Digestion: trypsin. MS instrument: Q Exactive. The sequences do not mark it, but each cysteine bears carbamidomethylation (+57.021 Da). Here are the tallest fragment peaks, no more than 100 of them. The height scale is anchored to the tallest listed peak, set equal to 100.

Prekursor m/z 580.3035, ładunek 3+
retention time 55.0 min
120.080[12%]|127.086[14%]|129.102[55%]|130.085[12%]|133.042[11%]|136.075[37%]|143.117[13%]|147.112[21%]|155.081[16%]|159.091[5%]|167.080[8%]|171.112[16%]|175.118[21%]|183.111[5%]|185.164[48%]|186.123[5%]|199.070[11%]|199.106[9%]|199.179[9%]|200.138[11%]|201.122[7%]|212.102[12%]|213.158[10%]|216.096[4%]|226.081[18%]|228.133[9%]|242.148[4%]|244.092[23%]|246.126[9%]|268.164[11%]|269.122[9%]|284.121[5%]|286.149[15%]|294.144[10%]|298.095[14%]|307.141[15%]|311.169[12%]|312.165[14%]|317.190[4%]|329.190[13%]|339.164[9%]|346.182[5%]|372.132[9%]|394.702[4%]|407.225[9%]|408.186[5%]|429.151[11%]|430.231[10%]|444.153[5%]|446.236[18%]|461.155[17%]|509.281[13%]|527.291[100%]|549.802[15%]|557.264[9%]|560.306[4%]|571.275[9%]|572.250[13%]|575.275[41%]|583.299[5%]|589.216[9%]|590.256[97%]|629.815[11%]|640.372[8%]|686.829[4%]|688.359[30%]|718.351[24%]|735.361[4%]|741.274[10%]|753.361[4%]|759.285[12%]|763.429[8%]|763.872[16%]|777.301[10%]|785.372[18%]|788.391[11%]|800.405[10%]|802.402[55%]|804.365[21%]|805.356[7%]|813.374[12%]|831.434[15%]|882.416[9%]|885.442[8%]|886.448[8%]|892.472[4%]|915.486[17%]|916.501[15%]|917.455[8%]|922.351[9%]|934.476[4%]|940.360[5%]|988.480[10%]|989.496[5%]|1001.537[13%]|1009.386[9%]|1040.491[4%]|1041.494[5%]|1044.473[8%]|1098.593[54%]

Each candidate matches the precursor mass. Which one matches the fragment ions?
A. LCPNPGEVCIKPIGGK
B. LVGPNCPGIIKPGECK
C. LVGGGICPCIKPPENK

Which one? B, LVGPNCPGIIKPGECK. In terms of matched b and y ions, the counts are 1 for A, 13 for B and 4 for C.

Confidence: firm
Matched peaks:
m/z 590.256: y5
m/z 129.102: y1-H2O
m/z 1098.593: y10
m/z 185.164: a2
m/z 718.351: y6
m/z 147.112: y1
m/z 763.872: y14 2+
m/z 549.802: y10 2+
m/z 831.434: y7
m/z 307.141: y2
m/z 572.250: y5-H2O
m/z 1001.537: y9
m/z 130.085: y1-NH3
m/z 268.164: internal PGI
m/z 133.042: imm C(cam)
m/z 429.151: internal GPNC
m/z 629.815: y11 2+
m/z 213.158: b2
m/z 269.122: internal GPN
m/z 372.132: internal PNC
m/z 284.121: internal PGE
m/z 444.153: internal PGEC
m/z 686.829: y12 2+
m/z 735.361: y13 2+